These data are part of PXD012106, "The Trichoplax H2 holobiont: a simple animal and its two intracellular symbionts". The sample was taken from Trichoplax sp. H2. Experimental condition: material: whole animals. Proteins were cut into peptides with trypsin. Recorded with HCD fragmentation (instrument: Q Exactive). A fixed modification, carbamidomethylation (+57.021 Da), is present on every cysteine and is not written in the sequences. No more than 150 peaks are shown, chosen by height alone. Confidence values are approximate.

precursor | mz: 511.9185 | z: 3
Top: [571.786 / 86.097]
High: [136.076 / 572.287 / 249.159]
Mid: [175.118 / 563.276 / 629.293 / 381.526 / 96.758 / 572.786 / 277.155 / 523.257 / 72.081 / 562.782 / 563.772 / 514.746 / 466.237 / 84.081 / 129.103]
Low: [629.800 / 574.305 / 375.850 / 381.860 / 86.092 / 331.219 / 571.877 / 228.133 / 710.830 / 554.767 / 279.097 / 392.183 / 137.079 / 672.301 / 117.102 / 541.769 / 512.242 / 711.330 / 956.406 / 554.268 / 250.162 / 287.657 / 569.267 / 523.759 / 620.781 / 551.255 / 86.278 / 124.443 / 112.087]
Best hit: LYDPNGGKDNERR
Match confidence: 99%
Next best: none close
Elemental formula: C63H100N22O23 | Monoisotopic mass: 1532.7332 Da | Mass error: +0.3 ppm | Backbone bonds with an ion: 8 of 12 | Source protein: Glutamine synthetase (TRIADDRAFT_49883, B3RP27) | Residues: 269-281 | Precursor neutral mass: 1532.734 Da
Annotated peaks: 84.081 is imm K-17 | 86.097 is imm L/I | 112.087 is imm R-17 | 136.076 is imm Y | 137.079 is imm Y isotope | 175.118 is y1 | 249.159 is a2 | 250.162 is a2 isotope | 277.155 is b2 | 279.097 is internal YD | 287.657 is y4^2 | 331.219 is y2 | 381.526 is y10^3 | 381.860 is y10^3 isotope | 392.183 is b3 | 466.237 is y8^2 | 514.746 is y9-17^2 | 523.257 is y9^2 | 523.759 is y9^2 isotope | 562.782 is y10-18^2 | 563.276 is y10-17^2 | 569.267 is internal PNGGKD | 571.786 is y10^2 | 572.287 is y10^2 isotope | 572.786 is y10^2 2nd isotope | 574.305 is y4 | 620.781 is y11-17^2 | 629.293 is y11^2 | 629.800 is y11^2 isotope | 672.301 is y5-17 | 710.830 is y12^2 | 711.330 is y12^2 isotope